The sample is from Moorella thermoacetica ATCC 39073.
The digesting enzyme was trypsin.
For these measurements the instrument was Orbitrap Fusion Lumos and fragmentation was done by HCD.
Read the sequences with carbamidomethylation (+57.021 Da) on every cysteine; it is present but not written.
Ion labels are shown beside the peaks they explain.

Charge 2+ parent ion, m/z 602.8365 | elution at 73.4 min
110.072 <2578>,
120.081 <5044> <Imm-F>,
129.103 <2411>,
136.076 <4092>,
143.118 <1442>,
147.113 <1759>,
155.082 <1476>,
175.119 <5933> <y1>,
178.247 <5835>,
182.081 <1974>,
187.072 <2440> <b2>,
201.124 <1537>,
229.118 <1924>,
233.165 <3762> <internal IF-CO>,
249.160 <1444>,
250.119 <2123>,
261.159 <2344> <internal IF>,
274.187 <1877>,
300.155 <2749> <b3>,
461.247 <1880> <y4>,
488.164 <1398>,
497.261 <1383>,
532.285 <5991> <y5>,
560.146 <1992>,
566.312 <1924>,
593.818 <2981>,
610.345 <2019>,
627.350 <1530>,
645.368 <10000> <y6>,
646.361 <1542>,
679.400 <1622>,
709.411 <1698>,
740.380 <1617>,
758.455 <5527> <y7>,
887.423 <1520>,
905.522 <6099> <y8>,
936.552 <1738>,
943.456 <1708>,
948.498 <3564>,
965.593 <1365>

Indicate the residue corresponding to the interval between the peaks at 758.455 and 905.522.
Between the peaks lies a gap of 147.067, matching phenylalanine (F), for which the residue mass is 147.068.

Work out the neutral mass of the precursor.
1203.658 Da; that is (m/z − 1.00728) times 2.

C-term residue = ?
That is arginine (R).

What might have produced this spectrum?
#1 EGIFIIAATNR (99%)

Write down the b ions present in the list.
b2 and b3.